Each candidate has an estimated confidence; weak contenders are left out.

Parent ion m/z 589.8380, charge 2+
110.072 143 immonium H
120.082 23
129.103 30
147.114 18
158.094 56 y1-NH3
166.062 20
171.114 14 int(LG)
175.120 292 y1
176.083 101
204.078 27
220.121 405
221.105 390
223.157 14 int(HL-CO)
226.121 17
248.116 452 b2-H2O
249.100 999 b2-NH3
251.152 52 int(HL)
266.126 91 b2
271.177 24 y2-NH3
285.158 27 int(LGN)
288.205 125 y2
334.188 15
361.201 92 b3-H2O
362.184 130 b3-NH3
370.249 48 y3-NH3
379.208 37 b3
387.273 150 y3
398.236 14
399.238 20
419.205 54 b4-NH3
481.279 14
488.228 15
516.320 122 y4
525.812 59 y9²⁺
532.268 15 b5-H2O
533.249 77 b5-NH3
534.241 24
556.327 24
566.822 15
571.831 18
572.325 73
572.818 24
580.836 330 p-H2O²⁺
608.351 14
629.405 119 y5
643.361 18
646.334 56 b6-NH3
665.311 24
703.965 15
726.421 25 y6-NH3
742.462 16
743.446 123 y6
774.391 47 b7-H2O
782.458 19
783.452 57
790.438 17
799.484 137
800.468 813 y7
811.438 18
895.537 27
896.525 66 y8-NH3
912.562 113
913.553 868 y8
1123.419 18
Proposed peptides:
* QHLGNLQ(+0.98)VLR | secure, 99%
Modified residues: deamidation on Q7
Mass error: +4.0 ppm
Share of listed intensity explained: 76%
Backbone bonds with an ion: 9 of 9
Species: Homo sapiens
Observed mass: 1177.661 Da

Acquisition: Species sampled: Homo sapiens. The peptide ions were fragmented by HCD.